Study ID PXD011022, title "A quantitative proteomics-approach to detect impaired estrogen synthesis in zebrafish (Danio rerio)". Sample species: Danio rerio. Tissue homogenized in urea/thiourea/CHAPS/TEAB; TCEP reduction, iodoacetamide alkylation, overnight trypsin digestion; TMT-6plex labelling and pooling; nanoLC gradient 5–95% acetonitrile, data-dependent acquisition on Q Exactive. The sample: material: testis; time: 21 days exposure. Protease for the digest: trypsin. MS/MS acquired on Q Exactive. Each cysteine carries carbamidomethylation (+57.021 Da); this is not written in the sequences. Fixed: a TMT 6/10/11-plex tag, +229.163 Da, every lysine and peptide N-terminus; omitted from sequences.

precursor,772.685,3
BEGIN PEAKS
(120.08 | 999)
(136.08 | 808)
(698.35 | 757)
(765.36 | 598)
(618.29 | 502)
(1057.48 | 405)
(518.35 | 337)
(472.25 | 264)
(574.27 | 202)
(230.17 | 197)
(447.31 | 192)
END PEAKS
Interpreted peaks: [(120.08, "Imm-F"), (136.08, "Imm-Y"), (698.35, "y6"), (765.36, "b5"), (618.29, "b4"), (1057.48, "b7"), (472.25, "y4"), (230.17, "intact tag")]
Proposed peptide: DDGTFYEFGEDIPEAPER
Match confidence: strong, 90%
Alternatives: none in contention
Molecular formula: C100[13C]4H147N22[15N]O37; Neutral mass: 2315.033 Da; Residues whose order the peaks leave open: D1-T4, Y6-E7, F8-I12, P13-E14, A15-R18